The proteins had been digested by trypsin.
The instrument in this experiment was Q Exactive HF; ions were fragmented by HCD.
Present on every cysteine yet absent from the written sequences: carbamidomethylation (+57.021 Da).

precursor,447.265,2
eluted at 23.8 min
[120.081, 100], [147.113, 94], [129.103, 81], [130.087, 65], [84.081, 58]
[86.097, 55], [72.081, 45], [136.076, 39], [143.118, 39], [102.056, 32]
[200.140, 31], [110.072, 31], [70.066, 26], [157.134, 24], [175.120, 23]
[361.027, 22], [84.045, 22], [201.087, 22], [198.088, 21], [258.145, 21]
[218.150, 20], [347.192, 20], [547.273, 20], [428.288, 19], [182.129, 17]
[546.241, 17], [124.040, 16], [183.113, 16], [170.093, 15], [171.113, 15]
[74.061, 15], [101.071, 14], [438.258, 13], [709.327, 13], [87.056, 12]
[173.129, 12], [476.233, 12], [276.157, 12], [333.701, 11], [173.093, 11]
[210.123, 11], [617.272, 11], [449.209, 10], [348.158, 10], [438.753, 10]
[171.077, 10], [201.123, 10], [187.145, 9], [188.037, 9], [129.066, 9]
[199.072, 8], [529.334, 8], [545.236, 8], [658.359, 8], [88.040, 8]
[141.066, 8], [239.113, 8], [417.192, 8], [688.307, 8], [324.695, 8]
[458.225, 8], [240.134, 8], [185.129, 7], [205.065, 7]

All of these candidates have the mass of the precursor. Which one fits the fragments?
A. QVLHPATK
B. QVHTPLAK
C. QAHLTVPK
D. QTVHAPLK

B: QVHTPLAK. Matching b and y ions: 2 for A, 5 for B, 1 for C and 2 for D.

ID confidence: 0.98
Annotated peaks:
m/z 147.113: y1
m/z 218.150: y2
m/z 428.288: y4
m/z 529.334: y5
m/z 333.701: y6++
m/z 129.103: y1-H2O
m/z 130.087: y1-NH3
m/z 201.123: y2-NH3
m/z 324.695: y6-H2O++
m/z 210.123: b2-H2O
m/z 101.071: a1
m/z 200.140: a2
m/z 438.258: precursor-H2O++
m/z 438.753: precursor-NH3++
m/z 70.066: imm(P)
m/z 72.081: imm(V)
m/z 74.061: imm(T)
m/z 84.045: imm(Q-NH3)
m/z 84.081: imm(K-NH3)
m/z 86.097: imm(L/I)
m/z 110.072: imm(H)